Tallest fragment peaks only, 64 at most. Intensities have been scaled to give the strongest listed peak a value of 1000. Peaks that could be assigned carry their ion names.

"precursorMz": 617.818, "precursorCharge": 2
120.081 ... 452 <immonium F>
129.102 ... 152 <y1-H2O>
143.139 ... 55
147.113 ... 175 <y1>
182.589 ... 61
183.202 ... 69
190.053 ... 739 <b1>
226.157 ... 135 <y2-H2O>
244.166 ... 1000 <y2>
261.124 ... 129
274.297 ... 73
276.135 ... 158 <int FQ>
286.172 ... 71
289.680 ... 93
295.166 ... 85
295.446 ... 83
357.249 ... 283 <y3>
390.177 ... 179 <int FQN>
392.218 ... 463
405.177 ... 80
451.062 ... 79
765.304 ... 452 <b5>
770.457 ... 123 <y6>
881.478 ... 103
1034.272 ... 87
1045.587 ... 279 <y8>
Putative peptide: [Acetyl]-M[Oxidation]FQNWILPK
Posterior probability: 0.99
PTMs: acetylation on the N-terminus and oxidation on M1; Elemental formula: C59H87N13O14S; Theoretical neutral mass: 1233.6216 Da; Explained intensity: 73%; Backbone bonds with an ion: 6 of 8; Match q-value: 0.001; Observed mass: 1233.621 Da; Stretches of unproven order: F2-Q3, N4-W5

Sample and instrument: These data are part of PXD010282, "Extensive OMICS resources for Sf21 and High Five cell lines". Organisms in this study: Spodoptera frugiperda and Trichoplusia ni. Recorded for this sample: strain: High Five; material: cells; extract: tryptic peptides, high pH reversed-phase prefractionated; method: MaxQuant Andromeda peak list, HCD FTMS. Proteins were digested with trypsin. Fragment peaks have been charge-reduced to 1+ wherever their charge could be determined.